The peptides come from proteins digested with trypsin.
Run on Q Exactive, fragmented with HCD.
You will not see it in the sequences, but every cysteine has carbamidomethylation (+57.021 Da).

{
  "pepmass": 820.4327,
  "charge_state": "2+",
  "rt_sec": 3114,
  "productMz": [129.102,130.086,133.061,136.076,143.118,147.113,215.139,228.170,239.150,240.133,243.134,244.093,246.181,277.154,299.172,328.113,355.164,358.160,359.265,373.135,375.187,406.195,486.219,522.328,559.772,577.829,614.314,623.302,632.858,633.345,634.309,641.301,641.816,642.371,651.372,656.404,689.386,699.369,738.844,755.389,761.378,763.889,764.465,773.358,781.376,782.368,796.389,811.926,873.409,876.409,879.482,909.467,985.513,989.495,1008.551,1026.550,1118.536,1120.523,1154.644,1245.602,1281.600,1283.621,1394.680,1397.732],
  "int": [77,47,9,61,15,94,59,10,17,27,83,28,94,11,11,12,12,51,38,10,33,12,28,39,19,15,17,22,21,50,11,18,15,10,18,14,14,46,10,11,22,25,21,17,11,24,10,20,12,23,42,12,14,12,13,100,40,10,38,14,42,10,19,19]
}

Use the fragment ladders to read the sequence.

The precursor ion (m/z 820.4327, charge 2+) has a neutral mass of 1638.851 Da.

Stepping through the y ions from the C-terminus, beginning from water plus a proton (19.018):
y1 147.113: +128.095 = K
y2 246.181: +99.068 = V
y3 359.265: +113.084 = L/I
y4 522.328: +163.063 = Y
y5 651.372: +129.044 = E
y7 879.482: +228.110 = maybe D + L/I, or E + V, or M + P; order not shown
y8 1026.550: +147.068 = F
y9 1154.644: +128.094 = K
y11 1397.732: +243.088 = maybe D + Q, or E + N, or G + W; order not shown
Spacing between the final y ion and MH+: 242.13 = maybe E + L/I, or K + N; order not shown

b series, read from the N-terminus, beginning at a proton (1.007):
b2 243.134: +242.127 = maybe E + L/I, or K + N; order not shown
b3 358.160: +115.026 = D
b4 486.219: +128.059 = Q
b5 614.314: +128.095 = K
b6 761.378: +147.064 = F
b7 876.409: +115.031 = D
b8 989.495: +113.086 = L/I
b9 1118.536: +129.041 = E
b10 1281.600: +163.064 = Y
b11 1394.680: +113.080 = L/I
Step from the final b ion to the whole peptide (MH+ - H2O): 227.17 = maybe K + V; order not shown

These singly charged ions give only part of the sequence: (242.127 Da)DQKFDLEYLVK. Read L as L or I.

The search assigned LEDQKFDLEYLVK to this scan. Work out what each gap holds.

- LE: calculated 242.127, observed 242.127
The peptide's calculated mass is 1638.850 Da.

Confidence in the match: firm, 99%
Annotated peaks: 129.102 = y1-H2O, 130.086 = y1-NH3, 136.076 = Imm-Y, 147.113 = y1, 215.139 = a2, 228.170 = y2-H2O, 243.134 = b2, 244.093 = internal DQ, 246.181 = y2, 277.154 = internal YL, 358.160 = b3, 359.265 = y3, 373.135 = internal EDQ, 406.195 = internal LEY, 486.219 = b4, 522.328 = y4, 559.772 = b9(2+), 577.829 = y9(2+), 614.314 = b5, 633.345 = y10-NH3(2+), 641.301 = b10(2+), 651.372 = y5, 699.369 = y11(2+), 761.378 = b6, 763.889 = y12(2+), 811.926 = p-NH3(2+), 876.409 = b7, 879.482 = y7, 989.495 = b8, 1026.550 = y8, 1118.536 = b9, 1154.644 = y9, 1281.600 = b10, 1394.680 = b11, 1397.732 = y11